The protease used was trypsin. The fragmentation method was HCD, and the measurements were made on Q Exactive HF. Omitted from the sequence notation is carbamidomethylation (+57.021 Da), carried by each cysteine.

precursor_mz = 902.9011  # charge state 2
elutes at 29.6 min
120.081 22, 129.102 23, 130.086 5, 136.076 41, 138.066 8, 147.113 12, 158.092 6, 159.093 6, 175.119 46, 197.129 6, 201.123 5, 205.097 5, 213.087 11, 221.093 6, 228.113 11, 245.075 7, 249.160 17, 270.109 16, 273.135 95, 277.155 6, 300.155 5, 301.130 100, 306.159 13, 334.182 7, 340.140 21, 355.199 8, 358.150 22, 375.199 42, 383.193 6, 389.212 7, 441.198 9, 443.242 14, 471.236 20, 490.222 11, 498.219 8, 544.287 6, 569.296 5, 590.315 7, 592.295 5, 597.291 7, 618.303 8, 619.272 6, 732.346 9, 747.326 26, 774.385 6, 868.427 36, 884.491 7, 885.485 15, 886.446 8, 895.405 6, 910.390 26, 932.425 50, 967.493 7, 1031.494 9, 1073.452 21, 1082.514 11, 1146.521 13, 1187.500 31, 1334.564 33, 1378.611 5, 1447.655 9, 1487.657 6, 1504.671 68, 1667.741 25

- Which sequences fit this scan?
  - HYGLFNYYGAEDAER (prob. 99%)

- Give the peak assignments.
  175.119 is y1 | 375.199 is y3 | 490.222 is y4 | 619.272 is y5 | 747.326 is y7 | 910.390 is y8 | 1073.452 is y9 | 1187.500 is y10 | 1334.564 is y11 | 1447.655 is y12 | 1504.671 is y13 | 1667.741 is y14 | 301.130 is b2 | 358.150 is b3 | 471.236 is b4 | 618.303 is b5 | 732.346 is b6 | 895.405 is b7 | 158.092 is y1-NH3 | 1487.657 is y13-NH3 | 340.140 is b3-H2O | 273.135 is a2 | 443.242 is a4 | 221.093 is internal-YG | 245.075 is internal-ED | 120.081 is imm F | 136.076 is imm Y